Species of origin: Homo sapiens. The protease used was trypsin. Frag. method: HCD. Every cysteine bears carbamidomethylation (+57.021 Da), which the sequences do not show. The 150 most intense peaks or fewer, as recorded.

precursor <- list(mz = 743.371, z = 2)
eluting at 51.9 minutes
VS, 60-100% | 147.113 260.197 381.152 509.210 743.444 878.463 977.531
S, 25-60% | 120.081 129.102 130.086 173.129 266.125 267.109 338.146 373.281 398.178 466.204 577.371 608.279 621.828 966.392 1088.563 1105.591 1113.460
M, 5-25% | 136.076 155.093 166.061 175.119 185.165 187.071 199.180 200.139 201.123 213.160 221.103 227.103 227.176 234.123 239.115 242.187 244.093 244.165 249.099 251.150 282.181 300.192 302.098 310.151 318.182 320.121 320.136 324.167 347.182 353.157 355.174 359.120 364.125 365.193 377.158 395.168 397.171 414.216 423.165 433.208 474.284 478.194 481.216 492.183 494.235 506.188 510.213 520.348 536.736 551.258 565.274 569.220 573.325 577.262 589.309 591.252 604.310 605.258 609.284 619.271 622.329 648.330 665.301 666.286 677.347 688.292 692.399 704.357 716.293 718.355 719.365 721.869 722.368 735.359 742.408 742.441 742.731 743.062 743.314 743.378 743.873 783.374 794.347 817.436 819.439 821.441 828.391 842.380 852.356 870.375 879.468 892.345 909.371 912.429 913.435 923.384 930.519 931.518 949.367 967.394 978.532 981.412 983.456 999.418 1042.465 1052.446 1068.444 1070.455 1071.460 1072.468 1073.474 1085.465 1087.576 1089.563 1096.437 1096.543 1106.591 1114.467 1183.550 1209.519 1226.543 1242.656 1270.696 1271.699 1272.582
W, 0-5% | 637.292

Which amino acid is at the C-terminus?
Residue: lysine (K).

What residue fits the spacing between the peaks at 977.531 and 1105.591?
Gap of 128.060 observed, consistent with residue mass 128.059 for glutamine (Q).

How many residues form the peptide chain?
Residue count: 13.

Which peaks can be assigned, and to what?
mz,ion
120.08,imm F
129.10,y1-H2O
130.09,y1-NH3
147.11,y1
187.07,internal-GE
199.18,internal-LL-CO
227.18,internal-LL
239.12,internal-EH-CO
242.19,y2-H2O
244.09,b2
249.10,internal-EH-H2O
260.20,y2
266.13,internal-HQ
267.11,internal-EH
302.10,internal-GED
318.18,internal-GFL
353.16,a3
359.12,internal-GEDG
365.19,internal-HQV
373.28,y3
377.16,internal-EHQ-H2O
381.15,b3
395.17,internal-EHQ
433.21,internal-DGFL
481.22,a4
492.18,b4-NH3
494.24,internal-EHQV
509.21,b4
510.21,b4 M+1
520.35,y4
577.37,y5
591.25,b5-NH3
605.26,b11-NH3++
608.28,b5
609.28,b5 M+1
621.83,y11++
622.33,y11++ M+1
665.30,b6
677.35,y12-H2O++
692.40,y6
794.35,b7
821.44,y7
878.46,y8
879.47,y8 M+1
892.35,b8-NH3
909.37,b8
949.37,b9-NH3
966.39,b9
967.39,b9 M+1
977.53,y9
978.53,y9 M+1
1085.47,a10
1087.58,y10-H2O
1088.56,y10-NH3
1089.56,y10-NH3 M+1
1096.44,b10-NH3
1105.59,y10
1106.59,y10 M+1
1113.46,b10
1114.47,b10 M+1
1209.52,b11-NH3
1226.54,b11
1242.66,y11

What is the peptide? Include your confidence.
[Carbamyl]-AEHQVGEDGFLLK, high

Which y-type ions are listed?
y1, y2, y3, y4, y5, y6, y7, y8, y9, y10 and y11.

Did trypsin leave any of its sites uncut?
There are none.